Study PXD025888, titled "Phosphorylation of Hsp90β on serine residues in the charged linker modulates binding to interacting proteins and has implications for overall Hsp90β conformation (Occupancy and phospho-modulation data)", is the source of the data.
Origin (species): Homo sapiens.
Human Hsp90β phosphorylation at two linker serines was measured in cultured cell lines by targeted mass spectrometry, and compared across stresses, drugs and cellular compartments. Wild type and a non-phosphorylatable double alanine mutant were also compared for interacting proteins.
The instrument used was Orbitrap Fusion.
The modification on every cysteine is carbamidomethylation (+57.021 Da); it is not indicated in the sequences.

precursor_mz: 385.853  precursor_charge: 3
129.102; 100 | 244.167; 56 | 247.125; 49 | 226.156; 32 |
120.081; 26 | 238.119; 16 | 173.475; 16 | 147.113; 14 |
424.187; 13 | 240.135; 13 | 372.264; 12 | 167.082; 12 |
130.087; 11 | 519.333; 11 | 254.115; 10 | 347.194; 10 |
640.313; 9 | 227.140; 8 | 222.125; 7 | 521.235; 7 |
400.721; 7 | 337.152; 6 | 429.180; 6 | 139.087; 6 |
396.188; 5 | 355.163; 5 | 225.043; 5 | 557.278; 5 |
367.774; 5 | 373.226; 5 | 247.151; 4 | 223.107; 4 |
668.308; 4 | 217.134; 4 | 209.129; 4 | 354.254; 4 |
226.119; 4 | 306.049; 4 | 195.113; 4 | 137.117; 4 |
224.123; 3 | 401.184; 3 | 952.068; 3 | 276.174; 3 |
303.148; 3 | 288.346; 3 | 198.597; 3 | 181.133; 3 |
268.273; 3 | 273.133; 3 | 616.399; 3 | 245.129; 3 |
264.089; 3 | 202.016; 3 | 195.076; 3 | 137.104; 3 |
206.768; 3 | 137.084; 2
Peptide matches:
#1 EKDS[Phospho]PFKPK - 99%
PTMs: phosphorylation on S4
Monoisotopic mass: 1154.5373 Da
Matched intensity: 52%
Backbone bonds with an ion: 4 of 8
Protein's organism: Homo sapiens
Fragment assignments:
y1-H2O	129.102
y2	244.167
y2-H2O	226.156
imm. F	120.081
y1	147.113
b2-H2O	240.135
y3	372.264
y1-NH3	130.087
y4	519.333
y2-NH3	227.140
y7-H3PO4²⁺	400.721
b3-H2O	355.163
internal-PFK	373.226
y3-H2O	354.254